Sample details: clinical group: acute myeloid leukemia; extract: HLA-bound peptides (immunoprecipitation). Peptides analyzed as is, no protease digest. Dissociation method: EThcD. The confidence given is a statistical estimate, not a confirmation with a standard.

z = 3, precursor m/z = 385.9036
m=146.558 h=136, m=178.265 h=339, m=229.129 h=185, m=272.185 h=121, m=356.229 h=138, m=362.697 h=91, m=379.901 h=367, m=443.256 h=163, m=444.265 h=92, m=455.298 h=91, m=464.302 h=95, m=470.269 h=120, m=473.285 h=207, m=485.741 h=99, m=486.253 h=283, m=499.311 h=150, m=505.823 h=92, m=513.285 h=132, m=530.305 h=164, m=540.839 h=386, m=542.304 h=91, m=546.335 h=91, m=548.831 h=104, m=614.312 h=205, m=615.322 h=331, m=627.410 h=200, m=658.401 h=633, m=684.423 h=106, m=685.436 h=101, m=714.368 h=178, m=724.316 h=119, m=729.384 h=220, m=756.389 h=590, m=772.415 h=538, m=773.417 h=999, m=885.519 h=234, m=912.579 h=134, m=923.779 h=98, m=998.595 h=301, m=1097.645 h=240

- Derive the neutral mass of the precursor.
  Neutral mass: 1154.689 Da; formula: (m/z − 1.00728) × 3.

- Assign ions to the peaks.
  464.30  y8^2
272.19  z2 +LR
499.31  z4 +NI
627.41  z5 +K
684.42  z6 +G
505.82  z9^2 +VAR
513.29  b5
473.29  c4
530.31  c5 +G
658.40  c6 +K
885.52  c8 +NI
998.60  c9 +L
685.44  z6+1
912.58  z8+1
379.90  p-18^3
356.23  internal KNI

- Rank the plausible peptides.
  EVARGKNILR
Conf.: 99%

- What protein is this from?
  Cytochrome b-c1 complex subunit 1, mitochondrial (UQCRC1, P31930), residues 387 to 396.